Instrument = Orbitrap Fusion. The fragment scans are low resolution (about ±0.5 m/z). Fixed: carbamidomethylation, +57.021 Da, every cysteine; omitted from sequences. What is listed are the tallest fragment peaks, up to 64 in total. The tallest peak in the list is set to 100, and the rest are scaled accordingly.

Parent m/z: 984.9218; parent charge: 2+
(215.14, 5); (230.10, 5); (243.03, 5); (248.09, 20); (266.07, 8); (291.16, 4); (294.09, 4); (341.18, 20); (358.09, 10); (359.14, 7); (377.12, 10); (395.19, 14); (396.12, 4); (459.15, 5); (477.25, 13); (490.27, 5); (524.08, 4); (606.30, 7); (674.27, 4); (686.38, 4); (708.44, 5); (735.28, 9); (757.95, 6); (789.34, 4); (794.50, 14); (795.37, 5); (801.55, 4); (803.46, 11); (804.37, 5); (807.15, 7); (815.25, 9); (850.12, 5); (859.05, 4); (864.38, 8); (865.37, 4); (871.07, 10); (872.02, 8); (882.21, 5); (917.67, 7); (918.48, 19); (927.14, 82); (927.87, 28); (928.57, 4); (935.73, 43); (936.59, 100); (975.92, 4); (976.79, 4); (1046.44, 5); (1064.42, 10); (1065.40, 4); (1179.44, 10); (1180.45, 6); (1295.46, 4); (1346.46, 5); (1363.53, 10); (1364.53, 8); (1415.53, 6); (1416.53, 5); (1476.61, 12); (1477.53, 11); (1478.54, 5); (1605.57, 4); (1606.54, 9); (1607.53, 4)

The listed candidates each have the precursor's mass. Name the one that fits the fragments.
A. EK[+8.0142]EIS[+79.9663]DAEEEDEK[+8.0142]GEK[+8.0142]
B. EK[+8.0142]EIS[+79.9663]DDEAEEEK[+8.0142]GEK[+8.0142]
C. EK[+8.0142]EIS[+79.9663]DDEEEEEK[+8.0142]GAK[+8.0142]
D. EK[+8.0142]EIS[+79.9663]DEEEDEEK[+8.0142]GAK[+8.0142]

Option: B; peptide: EK[+8.0142]EIS[+79.9663]DDEAEEEK[+8.0142]GEK[+8.0142]. Matched b and y ions by option: 10 for A, 12 for B, 6 for C and 4 for D.

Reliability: 99%
Annotation:
| m/z | ion |
|---|---|
| 341.18 | y3 |
| 477.25 | y4 |
| 606.30 | y5 |
| 735.28 | y6 |
| 864.38 | y7 |
| 1064.42 | y9 |
| 1179.44 | y10 |
| 266.07 | b2 |
| 395.19 | b3 |
| 815.25 | b13²⁺ |
| 918.48 | y8-NH3 |
| 1046.44 | y9-H2O |
| 1476.61 | y13-H3PO4 |
| 1605.57 | y14-H3PO4 |
| 803.46 | y14-H3PO4²⁺ |
| 248.09 | b2-H2O |
| 377.12 | b3-H2O |
| 490.27 | b4-H2O |
| 1346.46 | b11-NH3 |
| 794.50 | b14-H3PO4²⁺ |
| 859.05 | b15-H3PO4²⁺ |
| 1363.53 | y12-H3PO4 or b11 |
| 935.73 | prec-H3PO4²⁺ |
| 975.92 | prec-H2O²⁺ |
| 396.12 | b3 M+1 |
| 865.37 | y7 M+1 |
| 1065.40 | y9 M+1 |
| 1180.45 | y10 M+1 |
| 1477.53 | y13-H3PO4 M+1 |